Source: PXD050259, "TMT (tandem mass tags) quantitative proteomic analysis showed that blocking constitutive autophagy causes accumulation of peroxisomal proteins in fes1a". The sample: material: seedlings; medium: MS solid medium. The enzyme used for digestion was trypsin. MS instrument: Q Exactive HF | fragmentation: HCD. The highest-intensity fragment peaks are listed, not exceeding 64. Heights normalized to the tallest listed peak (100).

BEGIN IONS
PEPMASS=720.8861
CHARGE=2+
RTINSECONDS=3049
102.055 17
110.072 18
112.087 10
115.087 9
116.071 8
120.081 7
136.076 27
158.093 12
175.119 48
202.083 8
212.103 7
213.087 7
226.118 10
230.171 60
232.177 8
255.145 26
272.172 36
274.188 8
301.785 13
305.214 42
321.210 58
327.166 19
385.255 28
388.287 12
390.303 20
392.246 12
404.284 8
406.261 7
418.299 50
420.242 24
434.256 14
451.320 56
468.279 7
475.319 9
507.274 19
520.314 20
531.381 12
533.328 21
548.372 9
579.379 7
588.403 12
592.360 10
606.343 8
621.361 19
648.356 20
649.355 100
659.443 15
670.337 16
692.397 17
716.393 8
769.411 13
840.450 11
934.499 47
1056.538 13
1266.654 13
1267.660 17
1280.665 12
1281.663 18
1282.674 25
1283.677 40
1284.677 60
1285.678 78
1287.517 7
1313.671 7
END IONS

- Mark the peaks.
  y1 at 175.119, y2 at 272.172, y3 at 385.255, y8 at 934.499, b1 at 392.246, b2 at 507.274, b3 at 670.337, b4 at 769.411, b5 at 840.450, b9 at 1266.654, y1-NH3 at 158.093, y2-NH3 at 255.145, E immonium at 102.055, R-NH3 immonium at 112.087, Y immonium at 136.076, whole tag at 305.214, b9 isotope at 1267.660

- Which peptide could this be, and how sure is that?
  1. (+304.21)-SDYVASEIPR, confident, 99%

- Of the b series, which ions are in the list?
  b1, b2, b3, b4, b5 and b9.

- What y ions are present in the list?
  y1, y2, y3 and y8.

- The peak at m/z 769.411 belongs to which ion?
  m/z 769.411 is b4: the first 4 residues (SDYV), charge 1+.

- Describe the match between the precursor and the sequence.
  The calculated value is m/z 720.8863, and the resulting error is -0.3 ppm.